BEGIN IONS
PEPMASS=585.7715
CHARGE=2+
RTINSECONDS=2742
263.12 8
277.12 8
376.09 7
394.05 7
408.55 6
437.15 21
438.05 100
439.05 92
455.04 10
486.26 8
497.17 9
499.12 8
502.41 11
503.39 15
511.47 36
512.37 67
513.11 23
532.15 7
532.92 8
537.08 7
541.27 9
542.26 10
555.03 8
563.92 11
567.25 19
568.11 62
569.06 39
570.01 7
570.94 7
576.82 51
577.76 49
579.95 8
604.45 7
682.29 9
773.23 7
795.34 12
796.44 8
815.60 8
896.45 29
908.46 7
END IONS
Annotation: y4 567.25, y5 682.29, y6 795.34, y7 908.46, y7 2+ 455.04, y8 2+ 512.37, b2 263.12, b3 376.09, b5 604.45, y8-H2O 2+ 503.39, prec-H2O 2+ 576.82
Leading candidate: FDILDQEM[+31.9898]K
Estimated confidence: highly likely
Alternatives: none
Modified residues: dioxidation on M8; Formula: C50H79N11O19S; Monoisotopic mass: 1169.5274 Da; Error: +0.9 ppm; Bonds covered: 5 of 8; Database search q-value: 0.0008; Organism: Homo sapiens

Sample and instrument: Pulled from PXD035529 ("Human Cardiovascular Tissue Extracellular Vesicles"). Sample conditions: organism: Homo sapiens; material: carotid artery tissue extracellular vesicles. Proteins were subjected to digestion with trypsin. Recorded with CID fragmentation (instrument: Orbitrap Fusion Lumos). Low-resolution MS/MS; allow 0.5 m/z on fragment masses.